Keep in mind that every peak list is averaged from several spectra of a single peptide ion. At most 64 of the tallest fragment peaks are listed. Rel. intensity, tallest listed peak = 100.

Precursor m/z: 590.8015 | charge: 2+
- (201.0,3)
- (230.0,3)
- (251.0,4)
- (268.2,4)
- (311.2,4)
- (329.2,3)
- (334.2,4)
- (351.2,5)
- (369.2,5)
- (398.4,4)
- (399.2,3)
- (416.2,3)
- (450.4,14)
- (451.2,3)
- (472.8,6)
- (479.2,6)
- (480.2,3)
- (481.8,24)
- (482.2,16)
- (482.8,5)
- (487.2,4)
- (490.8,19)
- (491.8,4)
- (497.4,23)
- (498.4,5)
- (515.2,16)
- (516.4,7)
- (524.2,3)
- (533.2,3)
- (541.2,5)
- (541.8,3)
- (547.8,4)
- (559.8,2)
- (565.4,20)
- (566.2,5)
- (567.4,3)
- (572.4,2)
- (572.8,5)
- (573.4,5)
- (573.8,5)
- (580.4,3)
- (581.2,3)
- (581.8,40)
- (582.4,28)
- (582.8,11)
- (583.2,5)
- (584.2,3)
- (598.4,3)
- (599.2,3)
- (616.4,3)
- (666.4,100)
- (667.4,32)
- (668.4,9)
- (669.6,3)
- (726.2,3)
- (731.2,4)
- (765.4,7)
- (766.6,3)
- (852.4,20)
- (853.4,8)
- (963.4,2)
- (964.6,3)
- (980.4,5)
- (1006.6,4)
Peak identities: 450.4 [y(3) +FQR], 565.4 [y(4) +D], 666.4 [y(5) +T], 765.4 [y(6) +V], 852.4 [y(7) +S], 980.4 [y(8) +Q], 490.8 [y(8)^2], 329.2 [b(3) +VTQ], 416.2 [b(4) +S], 515.2 [b(5) +V], 616.4 [b(6) +T], 1006.6 [b(9) +DFQ], 481.8 [y(8)-H2O^2], 311.2 [b(3)-H2O], 497.4 [b(5)-H2O], 598.4 [b(6)-H2O], 581.8 [prec-H2O^2], 451.2 [y(3) iso1], 667.4 [y(5) iso1], 766.6 [y(6) iso1], 853.4 [y(7) iso1]
Potential peptides:
  VTQSVTDFQR - 0.99
Mods: none | Calculated monoisotopic mass: 1179.5884 Da | Explained intensity: 62% | Bonds covered: 7 of 9 | Order taken from the database: V1-T2, F8-Q9

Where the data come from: The origin of the sample is Danio rerio. Tandem mass spectra were obtained by CID. The fragment scans are low resolution (about ±0.5 m/z).